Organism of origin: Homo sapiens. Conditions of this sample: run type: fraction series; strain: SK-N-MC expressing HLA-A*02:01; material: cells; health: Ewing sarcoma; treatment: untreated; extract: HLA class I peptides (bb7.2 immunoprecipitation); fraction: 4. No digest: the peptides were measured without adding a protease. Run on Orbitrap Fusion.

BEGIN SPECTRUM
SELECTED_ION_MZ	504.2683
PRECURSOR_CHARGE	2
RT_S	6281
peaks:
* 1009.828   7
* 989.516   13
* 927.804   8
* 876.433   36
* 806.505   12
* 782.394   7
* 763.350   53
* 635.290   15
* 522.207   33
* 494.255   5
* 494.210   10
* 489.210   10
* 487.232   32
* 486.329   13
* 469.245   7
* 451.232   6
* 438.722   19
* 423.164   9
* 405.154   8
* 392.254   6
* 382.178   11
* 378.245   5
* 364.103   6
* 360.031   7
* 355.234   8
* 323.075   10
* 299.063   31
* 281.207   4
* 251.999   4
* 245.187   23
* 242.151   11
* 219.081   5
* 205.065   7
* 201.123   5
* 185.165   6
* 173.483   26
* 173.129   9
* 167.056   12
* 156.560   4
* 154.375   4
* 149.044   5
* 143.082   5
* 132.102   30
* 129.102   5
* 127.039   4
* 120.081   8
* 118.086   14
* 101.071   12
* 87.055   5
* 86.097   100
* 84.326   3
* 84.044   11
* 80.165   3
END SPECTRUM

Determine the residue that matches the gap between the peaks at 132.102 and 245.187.
The gap amounts to 113.085; the matching residue is leucine or isoleucine (L/I) at residue mass 113.084.

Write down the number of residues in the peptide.
It has 9 residues.

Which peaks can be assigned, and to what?
86.097 = imm(L/I), 763.350 = b7, 876.433 = b8, 522.207 = b5, 132.102 = y1, 245.187 = y2, 635.290 = b6, 486.329 = y4, 101.071 = imm(Q), 242.151 = int. LQ, 84.044 = imm(Q-NH3), 494.210 = a5, 355.234 = y3-H2O, 205.065 = int. M[+15.9949]G, 219.081 = b2

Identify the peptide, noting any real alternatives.
SMM[+15.9949]GVLQLL, high, 90%; SGVM[+15.9949]MLQLL, very low, 5%
More than one sequence is compatible with the scan.